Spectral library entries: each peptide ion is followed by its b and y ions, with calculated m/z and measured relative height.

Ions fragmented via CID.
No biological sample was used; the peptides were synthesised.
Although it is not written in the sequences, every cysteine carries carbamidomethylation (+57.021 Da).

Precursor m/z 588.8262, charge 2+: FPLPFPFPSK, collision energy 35
234.145 1 y2
245.128 16 b2
288.163 1 y5(2+)
331.198 8 y3
358.213 18 b3
361.697 2 y6(2+)
410.224 12 y7(2+)
455.265 2 b4
466.766 23 y8(2+)
478.266 1 y4
515.292 12 y9(2+)
575.319 13 y5
602.334 3 b5
699.386 1 b6
722.387 5 y6
819.440 100 y7
846.455 9 b7
932.524 18 y8
943.508 1 b8
1029.577 2 y9
1030.540 3 b9

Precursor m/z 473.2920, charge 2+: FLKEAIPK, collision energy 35
147.113 3 y1
244.166 63 y2
261.160 15 b2
343.216 36 y6(2+)
351.713 1 b6(2+)
357.250 4 y3
389.255 3 b3
399.758 17 y7(2+)
400.239 17 b7(2+)
428.287 12 y4
518.297 10 b4
557.329 31 y5
589.334 9 b5
685.424 100 y6
702.419 95 b6
798.508 6 y7
799.471 9 b7

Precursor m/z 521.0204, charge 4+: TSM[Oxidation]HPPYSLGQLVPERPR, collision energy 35
175.119 2 y1
186.443 9 y4(3+)
189.087 8 b2
214.640 3 y3(2+)
218.794 4 y5(3+)
237.094 1 b4(2+)
272.172 3 y2
279.161 1 y4(2+)
289.512 2 y7(3+)
327.688 28 y5(2+)
332.198 3 y8(3+)
334.147 1 b6(2+)
336.122 2 b3
351.205 7 y9(3+)
377.222 25 y6(2+)
388.900 19 y10(3+)
415.679 18 b7(2+)
417.910 8 y11(3+)
428.273 10 y3
433.764 35 y7(2+)
459.195 12 b8(2+)
472.265 1 y12(3+)
473.181 21 b4
497.793 82 y8(2+)
504.616 6 y13(3+)
526.304 26 y9(2+)
544.247 10 b10(2+)
557.315 2 y4
570.234 3 b5
582.653 42 y15(3+)
582.846 42 y10(2+)
608.277 14 b11(2+)
626.362 100 y11(2+)
631.665 2 y16(3+)
636.321 2 b17(3+)
654.368 38 y5
660.676 23 y17(3+)
664.819 29 b12(2+)
667.287 4 b6
707.894 4 y12(2+)
714.353 2 b13(2+)
753.437 2 y6
756.420 8 y13(2+)
762.879 1 b14(2+)
804.946 30 y14(2+)
827.401 1 b15(2+)
830.350 9 b7
866.521 1 y7
873.476 3 y15(2+)
905.451 1 b16(2+)
917.382 10 b8
990.510 1 y17(2+)
994.579 1 y8
1030.466 4 b9
1051.601 1 y9
1087.488 1 b10
1215.546 1 b11
1427.699 1 b13

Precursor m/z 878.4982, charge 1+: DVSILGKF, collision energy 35
294.181 24 y2
302.135 19 b3
351.203 70 y3
415.219 69 b4
464.287 100 y4
528.303 92 b5
577.371 38 y5
585.324 59 b6
664.403 77 y6
713.419 53 b7
763.471 91 y7

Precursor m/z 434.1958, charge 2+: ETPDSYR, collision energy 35
175.119 5 y1
231.098 3 b2
270.624 1 y4(2+)
319.151 39 y5(2+)
328.150 1 b3
338.182 5 y2
369.674 4 y6(2+)
425.214 100 y3
443.177 1 b4
530.209 6 b5
540.241 1 y4
637.294 10 y5
693.273 1 b6
738.342 1 y6

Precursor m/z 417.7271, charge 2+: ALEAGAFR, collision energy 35
175.119 3 y1
185.128 41 b2
225.627 1 y4(2+)
261.145 1 y5(2+)
314.171 22 b3
322.187 11 y2
325.666 15 y6(2+)
382.208 4 y7(2+)
385.208 37 b4
393.224 7 y3
442.230 5 b5
450.246 52 y4
513.267 6 b6
521.283 49 y5
650.326 100 y6
660.335 1 b7
763.410 1 y7

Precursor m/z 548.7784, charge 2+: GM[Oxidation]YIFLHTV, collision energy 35
205.064 19 b2
219.134 5 y2
235.142 1 y4(2+)
356.193 28 y3
365.218 1 y6(2+)
368.127 38 b3
439.715 1 b7(2+)
446.750 3 y7(2+)
469.277 23 y4
481.212 45 b4
490.239 11 b8(2+)
520.268 7 y8(2+)
616.345 100 y5
628.280 16 b5
729.429 38 y6
741.364 23 b6
878.423 8 b7
892.493 61 y7
979.471 2 b8

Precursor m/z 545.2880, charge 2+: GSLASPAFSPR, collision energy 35
145.061 1 b2
175.119 1 y1
258.145 8 b3
272.172 7 y2
289.158 1 y5(2+)
329.182 20 b4
337.685 2 y6(2+)
359.204 22 y3
381.201 4 y7(2+)
416.214 37 b5
473.261 13 y9(2+)
506.272 5 y4
513.267 1 b6
516.777 6 y10(2+)
577.309 3 y5
584.304 3 b7
674.362 100 y6
731.372 15 b8
761.394 67 y7
818.404 5 b9
832.431 23 y8
915.457 1 b10
945.515 1 y9

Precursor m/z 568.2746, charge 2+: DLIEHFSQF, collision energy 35
166.086 18 y1
229.118 18 b2
294.145 14 y2
333.156 1 y5(2+)
342.202 11 b3
378.190 1 b6(2+)
381.177 6 y3
454.219 20 y7(2+)
471.245 16 b4
485.735 67 b8(2+)
510.761 5 y8(2+)
528.245 13 y4
608.304 12 b5
665.304 7 y5
755.372 15 b6
794.347 23 y6
842.404 36 b7
907.431 24 y7
970.463 100 b8

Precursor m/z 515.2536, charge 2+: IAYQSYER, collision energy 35
175.119 4 y1
185.128 22 b2
277.632 1 y4(2+)
304.162 7 y2
341.661 1 y5(2+)
348.192 12 b3
423.193 100 y6(2+)
467.225 16 y3
476.250 13 b4
554.257 66 y4
563.282 4 b5
682.315 46 y5
726.346 2 b6
845.379 93 y6
855.388 4 b7
916.416 22 y7